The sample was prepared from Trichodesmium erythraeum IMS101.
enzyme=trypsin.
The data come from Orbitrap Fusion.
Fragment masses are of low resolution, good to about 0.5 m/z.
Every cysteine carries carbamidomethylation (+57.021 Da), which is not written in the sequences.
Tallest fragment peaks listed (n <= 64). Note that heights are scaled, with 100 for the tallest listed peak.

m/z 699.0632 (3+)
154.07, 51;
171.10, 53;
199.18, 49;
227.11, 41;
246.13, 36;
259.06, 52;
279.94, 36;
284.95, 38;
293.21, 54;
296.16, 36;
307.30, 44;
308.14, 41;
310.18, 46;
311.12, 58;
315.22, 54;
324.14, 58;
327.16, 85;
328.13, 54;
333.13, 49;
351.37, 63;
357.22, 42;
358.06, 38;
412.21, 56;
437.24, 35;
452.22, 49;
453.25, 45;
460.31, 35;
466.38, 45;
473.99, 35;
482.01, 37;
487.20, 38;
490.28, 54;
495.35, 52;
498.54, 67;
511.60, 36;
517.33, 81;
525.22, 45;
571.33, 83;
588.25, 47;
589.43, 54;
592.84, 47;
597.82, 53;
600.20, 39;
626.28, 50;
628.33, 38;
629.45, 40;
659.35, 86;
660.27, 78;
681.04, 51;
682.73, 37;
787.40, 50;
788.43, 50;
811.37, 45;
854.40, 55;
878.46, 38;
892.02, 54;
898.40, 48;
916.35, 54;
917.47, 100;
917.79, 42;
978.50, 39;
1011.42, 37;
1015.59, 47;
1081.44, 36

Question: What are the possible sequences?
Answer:
- NVIGLEIIEVVEQAAIASAR	0.99

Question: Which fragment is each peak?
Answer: y2 (246.13); y3 (333.13); y5 (517.33); y6 (588.25); y7 (659.35); y8 (787.40); y9 (916.35); y10 (1015.59); b3 (327.16); b6 (626.28)

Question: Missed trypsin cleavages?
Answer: The peptide contains none.

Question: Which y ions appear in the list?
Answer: y2, y3, y5, y6, y7, y8, y9 and y10.

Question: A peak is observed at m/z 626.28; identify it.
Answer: The m/z 626.28 peak is b6, meaning the first 6 residues (NVIGLE), charge 1+.

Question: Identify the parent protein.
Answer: D-fructose 1,6-bisphosphatase class 2/sedoheptulose 1,7-bisphosphatase (Tery_0948, Q117I5), residues 3 to 22.